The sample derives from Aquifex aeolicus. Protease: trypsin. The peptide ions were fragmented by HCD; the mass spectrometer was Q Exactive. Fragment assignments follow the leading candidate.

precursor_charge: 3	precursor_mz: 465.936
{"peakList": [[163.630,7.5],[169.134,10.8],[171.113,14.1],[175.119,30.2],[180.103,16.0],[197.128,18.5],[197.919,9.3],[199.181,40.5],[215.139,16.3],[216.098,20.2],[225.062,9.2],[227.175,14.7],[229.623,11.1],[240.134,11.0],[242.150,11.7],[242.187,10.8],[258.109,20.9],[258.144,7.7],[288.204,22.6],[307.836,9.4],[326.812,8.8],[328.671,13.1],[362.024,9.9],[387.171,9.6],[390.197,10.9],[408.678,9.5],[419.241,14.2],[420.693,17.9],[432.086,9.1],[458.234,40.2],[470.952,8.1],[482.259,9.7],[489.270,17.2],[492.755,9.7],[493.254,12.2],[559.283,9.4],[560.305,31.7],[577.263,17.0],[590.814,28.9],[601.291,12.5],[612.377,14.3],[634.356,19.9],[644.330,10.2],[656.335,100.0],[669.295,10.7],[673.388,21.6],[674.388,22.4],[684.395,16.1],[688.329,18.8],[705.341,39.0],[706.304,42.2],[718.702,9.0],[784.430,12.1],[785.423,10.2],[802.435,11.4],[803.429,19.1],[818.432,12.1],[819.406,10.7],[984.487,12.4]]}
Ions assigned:
175.119: y1
229.623: y4(2+)
240.134: b2-H2O
242.150: int AVA
258.144: b2
328.671: y6(2+)
458.234: y4
482.259: b5-NH3
559.283: y5
612.377: b6
634.356: y12(2+)
656.335: y6
784.430: y7
Candidates: {"KEAVALKPTPADR": "99%"}
PTMs: none; Formula: C61H106N18O19; Monoisotopic mass: 1394.7882 Da; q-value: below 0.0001; Observed mass: 1394.786 Da